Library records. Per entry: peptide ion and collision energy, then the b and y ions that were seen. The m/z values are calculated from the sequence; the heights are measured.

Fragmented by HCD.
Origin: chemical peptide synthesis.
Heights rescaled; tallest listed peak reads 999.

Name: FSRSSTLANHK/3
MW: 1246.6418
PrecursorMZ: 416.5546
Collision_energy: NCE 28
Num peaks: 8
147.113 126 y(1)
291.672 172 y(5)++
398.215 335 y(3)
469.252 999 y(4)
550.794 642 y(10)++
565.273 145 b(5)
582.336 455 y(5)
666.321 595 b(6)

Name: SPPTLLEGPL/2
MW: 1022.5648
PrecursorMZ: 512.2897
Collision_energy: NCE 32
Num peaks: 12
132.102 136 y(1)
185.092 132 b(2)
229.155 999 y(2)
286.176 488 y(3)
383.193 62 b(4)
415.219 50 y(4)
496.277 208 b(5)
528.303 36 y(5)
609.361 208 b(6)
738.403 93 b(7)
795.425 431 b(8)
839.487 37 y(8)

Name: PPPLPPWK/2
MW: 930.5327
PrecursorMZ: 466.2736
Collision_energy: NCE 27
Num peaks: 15
147.113 68 y(1)
195.113 84 b(2)
264.152 2 y(4)++
333.192 22 y(2)
369.221 97 y(6)++
405.250 72 b(4)
417.747 999 y(7)++
430.245 19 y(3)
502.302 35 b(5)
527.298 276 y(4)
599.355 8 b(6)
640.382 19 y(5)
737.434 370 y(6)
785.434 66 b(7)
834.487 213 y(7)

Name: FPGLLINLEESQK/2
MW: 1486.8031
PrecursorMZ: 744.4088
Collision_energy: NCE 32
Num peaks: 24
147.113 177 y(1)
245.128 240 b(2)
275.171 62 y(2)
302.150 529 b(3)
362.203 356 y(3)
415.234 274 b(4)
491.246 290 y(4)
528.318 260 b(5)
620.289 289 y(5)
641.402 112 b(6)
670.875 763 y(12)++
733.373 270 y(6)
755.445 58 b(7)
847.416 884 y(7)
868.529 40 b(8)
960.500 999 y(8)
997.572 55 b(9)
1073.584 826 y(9)
1126.614 37 b(10)
1186.668 163 y(10)
1213.646 16 b(11)
1243.689 673 y(11)
1340.742 75 y(12)
1341.705 45 b(12)

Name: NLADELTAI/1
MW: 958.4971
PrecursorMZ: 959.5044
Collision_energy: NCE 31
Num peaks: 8
228.134 999 b(2)
299.171 523 b(3)
304.187 65 y(3)
414.198 510 b(4)
543.241 759 b(5)
656.325 249 b(6)
757.373 202 b(7)
828.410 98 b(8)

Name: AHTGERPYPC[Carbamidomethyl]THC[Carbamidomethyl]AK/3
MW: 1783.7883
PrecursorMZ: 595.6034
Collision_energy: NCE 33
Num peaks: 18
147.113 87 y(1)
209.103 950 b(2)
218.150 72 y(2)
310.151 95 b(3)
326.662 37 b(6)++
378.181 165 y(3)
437.189 42 y(7)++
456.720 18 b(8)++
515.240 30 y(4)
585.261 21 b(10)++
616.287 27 y(5)
738.330 291 y(12)++
776.318 32 y(6)
784.330 37 b(13)++
788.853 999 y(13)++
873.371 88 y(7)
912.432 29 b(8)
1133.487 46 y(9)

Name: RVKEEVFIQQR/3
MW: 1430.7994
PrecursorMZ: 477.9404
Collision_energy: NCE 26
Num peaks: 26
175.119 58 y(1)
216.122 26 y(3)++
256.177 65 b(2)
257.161 32 b(4)++
272.664 100 y(4)++
303.178 127 y(2)
321.682 128 b(5)++
346.198 180 y(5)++
371.216 473 b(6)++
384.272 71 b(3)
431.236 969 y(3)
444.751 305 b(7)++
501.293 114 b(8)++
513.314 68 b(4)
544.320 901 y(4)
565.322 36 b(9)++
588.822 10 y(9)++
629.351 10 b(10)++
638.356 9 y(10)++
642.357 236 b(5)
691.389 999 y(5)
741.425 233 b(6)
790.457 137 y(6)
888.494 124 b(7)
919.500 19 y(7)
1001.578 15 b(8)

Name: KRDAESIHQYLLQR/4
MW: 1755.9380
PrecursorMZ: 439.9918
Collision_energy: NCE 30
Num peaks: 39
175.119 164 y(1)
200.619 81 b(3)++
208.634 48 y(3)++
236.137 10 b(4)++
265.176 27 y(4)++
285.203 7 b(2)
300.659 21 b(5)++
303.178 500 y(2)
313.167 128 b(8)+++
344.175 34 b(6)++
346.708 13 y(5)++
355.853 254 b(9)+++
400.230 61 b(3)
400.717 31 b(7)++
410.207 102 b(10)+++
410.737 33 y(6)++
416.262 999 y(3)
447.902 9 b(11)+++
453.246 5 y(11)+++
469.246 580 b(8)++
471.267 14 b(4)
479.267 153 y(7)++
529.346 511 y(4)
533.275 430 b(9)++
535.809 30 y(8)++
543.622 62 y(13)+++
579.325 136 y(9)++
600.310 13 b(5)
614.807 242 b(10)++
643.846 28 y(10)++
671.349 85 b(11)++
679.365 50 y(11)++
687.342 17 b(6)
692.409 328 y(5)
727.891 13 b(12)++
800.426 83 b(7)
820.468 103 y(6)
937.485 10 b(8)
957.526 19 y(7)

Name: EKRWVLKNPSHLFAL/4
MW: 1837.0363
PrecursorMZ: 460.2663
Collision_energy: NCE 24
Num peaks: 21
132.102 476 y(1)
203.139 173 y(2)
350.200 12 b(5)++
350.207 12 y(3)
392.721 17 y(7)++
406.742 11 b(6)++
459.258 178 b(11)+++
470.790 33 b(7)++
496.953 608 b(12)+++
527.640 8 y(13)+++
527.811 29 b(8)++
545.975 672 b(13)+++
569.654 999 b(14)+++
570.332 414 y(10)++
619.854 13 b(10)++
619.866 13 y(11)++
688.383 165 b(11)++
699.394 31 b(5)
744.925 81 b(12)++
812.478 9 b(6)
818.460 20 b(13)++

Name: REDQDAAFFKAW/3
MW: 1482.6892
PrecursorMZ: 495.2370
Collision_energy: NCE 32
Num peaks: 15
205.097 248 y(1)
265.122 35 b(4)++
276.134 36 y(2)
286.151 46 b(2)
322.635 71 b(5)++
349.687 37 y(5)++
401.178 159 b(3)
404.229 158 y(3)
529.237 130 b(4)
551.298 180 y(4)
644.263 999 b(5)
698.366 83 y(5)
715.301 307 b(6)
769.403 52 y(6)
786.338 158 b(7)

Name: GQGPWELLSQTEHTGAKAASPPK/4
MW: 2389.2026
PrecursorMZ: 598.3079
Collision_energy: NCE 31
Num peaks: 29
147.113 148 y(1)
171.113 35 y(3)++
186.087 423 b(2)
243.109 149 b(3)
244.166 108 y(2)
341.218 353 y(3)
428.250 83 y(4)
474.916 38 y(14)+++
499.287 53 y(5)
503.927 143 y(15)+++
532.796 142 y(11)++
541.621 95 y(16)+++
570.325 133 y(6)
579.316 118 y(17)+++
597.317 93 y(12)++
647.841 407 y(13)++
655.283 50 b(6)
684.357 78 y(19)+++
711.870 171 y(14)++
716.708 239 y(20)+++
735.715 244 y(21)+++
755.386 999 y(15)++
768.367 145 b(7)
811.928 492 y(16)++
826.478 39 y(9)
868.471 410 y(17)++
927.526 85 y(10)
932.992 342 y(18)++
1026.031 140 y(19)++

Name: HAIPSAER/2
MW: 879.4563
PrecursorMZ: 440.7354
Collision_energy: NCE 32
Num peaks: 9
175.119 202 y(1)
209.103 837 b(2)
280.145 21 y(5)++
322.187 142 b(3)
462.231 29 y(4)
559.283 999 y(5)
577.309 23 b(6)
672.367 478 y(6)
743.405 552 y(7)